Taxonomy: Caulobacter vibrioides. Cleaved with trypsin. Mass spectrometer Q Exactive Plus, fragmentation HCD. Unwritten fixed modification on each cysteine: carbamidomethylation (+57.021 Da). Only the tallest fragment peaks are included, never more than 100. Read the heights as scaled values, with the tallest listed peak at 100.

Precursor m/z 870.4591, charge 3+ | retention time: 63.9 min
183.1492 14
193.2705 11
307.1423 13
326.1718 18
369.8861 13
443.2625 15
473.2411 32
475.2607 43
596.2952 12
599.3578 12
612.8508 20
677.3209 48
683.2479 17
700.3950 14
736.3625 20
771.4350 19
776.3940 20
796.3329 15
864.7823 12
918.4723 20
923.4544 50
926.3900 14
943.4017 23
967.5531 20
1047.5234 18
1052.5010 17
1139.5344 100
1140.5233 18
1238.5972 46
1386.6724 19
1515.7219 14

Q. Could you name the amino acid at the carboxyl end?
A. R, that is, arginine.

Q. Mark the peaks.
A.
b_4	443.2625
y_5	475.2607
b_6	599.3578
b_12^2	612.8508
y_7	677.3209
b_7	700.3950
y_8	776.3940
p-NH3^3	864.7823
y_9	923.4544
b_10	967.5531
y_10	1052.5010
y_11	1139.5344
y_12	1238.5972

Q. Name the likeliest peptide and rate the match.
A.
* KSQVGVTPGLKEFVSEFVSDAATGR, 0.99

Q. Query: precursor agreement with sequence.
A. The error is +2.2 ppm relative to the theoretical m/z of 870.4572.

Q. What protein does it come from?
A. Phosphate-binding protein (CCNA_01583, A0A0H3C9T4), residues 287 to 311.

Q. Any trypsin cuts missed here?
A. missed=2; after K1 and K11.

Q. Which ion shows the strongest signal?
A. The peak at m/z 1139.5344 comes from y_11, that is, the last 11 residues (SEFVSDAATGR), charge 1+.